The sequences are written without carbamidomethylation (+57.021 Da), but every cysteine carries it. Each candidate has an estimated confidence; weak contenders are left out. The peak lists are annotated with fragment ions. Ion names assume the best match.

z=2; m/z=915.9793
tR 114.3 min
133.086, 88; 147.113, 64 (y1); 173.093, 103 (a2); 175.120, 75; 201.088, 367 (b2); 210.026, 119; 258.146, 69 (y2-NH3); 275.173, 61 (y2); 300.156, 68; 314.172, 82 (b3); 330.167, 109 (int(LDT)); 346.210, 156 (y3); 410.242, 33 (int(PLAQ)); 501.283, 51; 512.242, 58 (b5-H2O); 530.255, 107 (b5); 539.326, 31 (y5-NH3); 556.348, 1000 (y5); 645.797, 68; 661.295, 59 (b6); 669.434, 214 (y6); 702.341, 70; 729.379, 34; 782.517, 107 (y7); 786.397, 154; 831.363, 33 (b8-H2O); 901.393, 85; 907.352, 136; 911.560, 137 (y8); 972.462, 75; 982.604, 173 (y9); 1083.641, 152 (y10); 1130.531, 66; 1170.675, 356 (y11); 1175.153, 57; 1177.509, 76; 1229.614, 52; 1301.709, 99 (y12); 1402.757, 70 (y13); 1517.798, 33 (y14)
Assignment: AELDTMSTAELLPLAQK
Posterior probability: 0.99
PTMs: none
Molecular formula: C79H135N19O28S
Share of listed intensity explained: 74%
Cleavages seen: 14 of 16
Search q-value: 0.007
Residues whose order the peaks leave open: A1-E2, P13-L14

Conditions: Digestion of the proteins employed trypsin. Tandem mass spectra were obtained on Q Exactive.